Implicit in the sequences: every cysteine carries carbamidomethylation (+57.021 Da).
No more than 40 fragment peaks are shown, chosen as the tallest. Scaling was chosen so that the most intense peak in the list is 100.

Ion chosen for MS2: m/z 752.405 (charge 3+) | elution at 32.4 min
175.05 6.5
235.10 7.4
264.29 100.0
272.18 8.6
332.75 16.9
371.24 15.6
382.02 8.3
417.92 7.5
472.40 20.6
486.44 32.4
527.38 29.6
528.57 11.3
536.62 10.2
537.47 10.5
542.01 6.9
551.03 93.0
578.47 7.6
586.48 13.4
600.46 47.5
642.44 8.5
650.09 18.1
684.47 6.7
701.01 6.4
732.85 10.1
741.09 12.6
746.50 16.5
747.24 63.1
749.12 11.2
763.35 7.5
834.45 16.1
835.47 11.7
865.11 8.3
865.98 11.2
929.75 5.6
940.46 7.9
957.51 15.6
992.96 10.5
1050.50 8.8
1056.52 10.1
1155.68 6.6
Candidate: RIEHQVAHEVVSEVDVRPR
Certainty: 0.99
Other possibilities: none
Modified residues: none
Cleavages seen: 12 of 18
Precursor neutral mass: 2254.193 Da
Order taken from the database: I2-Q5, S12-V14, V16-R17
Marked peaks: {"175.05": "y1", "272.18": "y2", "527.38": "y4", "264.29": "y4²⁺", "642.44": "y5", "957.51": "y8", "1056.52": "y9", "1155.68": "y10", "578.47": "y10²⁺", "747.24": "y13²⁺", "1050.50": "y18²⁺", "332.75": "b5²⁺", "763.35": "b6", "834.45": "b7", "417.92": "b7²⁺", "486.44": "b8²⁺", "551.03": "b9²⁺", "600.46": "b10²⁺", "650.09": "b11²⁺", "865.11": "b15²⁺", "940.46": "y8-NH3", "542.01": "b9-H2O²⁺", "684.47": "b12-H2O²⁺", "749.12": "b13-H2O²⁺", "371.24": "a3 or y6²⁺", "528.57": "y4 iso1"}

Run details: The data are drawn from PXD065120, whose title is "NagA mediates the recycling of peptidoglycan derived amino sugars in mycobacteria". In terms of species, the sample is from Mycolicibacterium smegmatis. Recorded for this sample: material: whole cells; medium: Middlebrook 7H9; time: mid-exponential phase (OD600 0.8); genotype: nagA deletion mutant. Proteins were proteolysed with trypsin. Run on Orbitrap Fusion. Low-resolution MS/MS; allow 0.5 m/z on fragment masses.